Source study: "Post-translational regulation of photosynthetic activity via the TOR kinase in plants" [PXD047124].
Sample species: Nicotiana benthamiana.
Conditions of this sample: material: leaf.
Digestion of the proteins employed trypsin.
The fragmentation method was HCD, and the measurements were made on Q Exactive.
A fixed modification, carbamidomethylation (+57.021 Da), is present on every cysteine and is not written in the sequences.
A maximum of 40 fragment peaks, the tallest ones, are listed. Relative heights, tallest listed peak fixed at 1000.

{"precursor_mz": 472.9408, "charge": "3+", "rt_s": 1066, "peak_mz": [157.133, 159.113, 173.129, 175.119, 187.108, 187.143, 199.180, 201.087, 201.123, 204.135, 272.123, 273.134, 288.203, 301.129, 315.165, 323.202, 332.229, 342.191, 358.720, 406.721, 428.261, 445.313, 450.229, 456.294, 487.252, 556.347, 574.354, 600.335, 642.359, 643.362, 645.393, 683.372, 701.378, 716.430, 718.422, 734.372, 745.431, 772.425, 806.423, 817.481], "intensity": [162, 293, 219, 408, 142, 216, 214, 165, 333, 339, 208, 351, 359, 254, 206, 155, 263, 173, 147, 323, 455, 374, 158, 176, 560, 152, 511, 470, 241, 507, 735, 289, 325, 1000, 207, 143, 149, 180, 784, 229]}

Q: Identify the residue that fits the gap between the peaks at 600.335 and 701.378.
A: Observed difference: 101.043. Matching residue: threonine (T). Residue mass: 101.048.

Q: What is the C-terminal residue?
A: The residue is lysine (K).

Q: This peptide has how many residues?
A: Residue count: 14.

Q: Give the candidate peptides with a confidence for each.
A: KSVGDLTAAELKGK
Assignment confidence: 99%

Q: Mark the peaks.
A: 204.135 y2; 332.229 y3; 445.313 y4; 574.354 y5; 645.393 y6; 323.202 y6++; 716.430 y7; 358.720 y7++; 817.481 y8; 487.252 b5; 600.335 b6; 701.378 b7; 772.425 b8; 187.108 y2-NH3; 556.347 y5-H2O; 683.372 b7-H2O; 342.191 b7-H2O++; 201.087 int AE; 272.123 int VGD

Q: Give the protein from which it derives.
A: Phosphoglycerate kinase, chloroplastic (Q42961, Nicotiana tabacum), residues 79 to 92 (other genes whose proteins hold it: 4).

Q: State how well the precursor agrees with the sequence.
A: Expected m/z 472.9401; deviation +1.5 ppm.